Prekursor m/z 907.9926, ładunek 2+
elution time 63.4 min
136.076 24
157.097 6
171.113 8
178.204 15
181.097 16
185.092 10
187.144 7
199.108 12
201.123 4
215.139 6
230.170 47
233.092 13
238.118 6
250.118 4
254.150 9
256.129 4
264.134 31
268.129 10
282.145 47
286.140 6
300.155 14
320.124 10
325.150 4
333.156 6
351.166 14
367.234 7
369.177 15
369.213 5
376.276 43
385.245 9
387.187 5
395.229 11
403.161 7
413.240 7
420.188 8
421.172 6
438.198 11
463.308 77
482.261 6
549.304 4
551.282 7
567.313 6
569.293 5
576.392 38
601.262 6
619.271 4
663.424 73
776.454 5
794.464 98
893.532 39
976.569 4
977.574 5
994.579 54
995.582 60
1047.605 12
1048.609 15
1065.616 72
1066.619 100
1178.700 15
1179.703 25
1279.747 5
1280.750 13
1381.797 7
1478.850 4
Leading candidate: YSSPTTIATVMSLSK(+229.16)
Confidence: 0.99
Elemental formula: C77[13C]4H136N17[15N]O26S
Mass error: +0.4 ppm
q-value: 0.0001
Protein match: Peroxisomal bifunctional enzyme (Ehhadh, Q9DBM2)
Protein's organism: Mus musculus
Order taken from the database: Y1-T5
Explained peaks: 794.464 -> y_5; 463.308 -> y_2; 663.424 -> y_4; 1065.616 -> y_8; 995.582 -> y_7 isotope; 994.579 -> y_7; 282.145 -> internal PTT-H2O; 230.170 -> intact tag; 376.276 -> y_1; 893.532 -> y_6; 576.392 -> y_3; 136.076 -> imm. Y; 181.097 -> internal PT-H2O; 1178.700 -> y_9; 1048.609 -> y_8-H2O isotope; 300.155 -> internal PTT; 233.092 -> b_2-H2O; 1047.605 -> y_8-H2O; 199.108 -> internal PT; 185.092 -> internal SP; 320.124 -> b_3-H2O; 268.129 -> internal SPT-H2O; 385.245 -> internal IATV; 171.113 -> internal PT-CO; 413.240 -> internal PTTI; 187.144 -> internal TI-CO; 215.139 -> internal TI; 286.140 -> internal SPT; 157.097 -> internal SP-CO; 1279.747 -> y_10; 387.187 -> internal SPTT; 776.454 -> y_5-H2O; 977.574 -> y_7-H2O isotope; 976.569 -> y_7-H2O; 201.123 -> internal TV; 619.271 -> b_6-H2O

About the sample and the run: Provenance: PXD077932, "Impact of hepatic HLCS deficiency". The sample under study is from Mus musculus. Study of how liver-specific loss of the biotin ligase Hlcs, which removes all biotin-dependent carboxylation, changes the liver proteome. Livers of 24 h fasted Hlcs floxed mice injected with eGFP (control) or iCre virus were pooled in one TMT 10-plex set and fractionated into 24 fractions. The sample: run type: fraction series; material: liver; genotype: Hlcs floxed; time: 24 h fasted; tmt mix: eGFP-injected control and iCre-injected Hlcs liver knockout; fraction: 7. Digestion enzyme: trypsin. How were the spectra acquired? On Orbitrap Fusion Lumos, using HCD.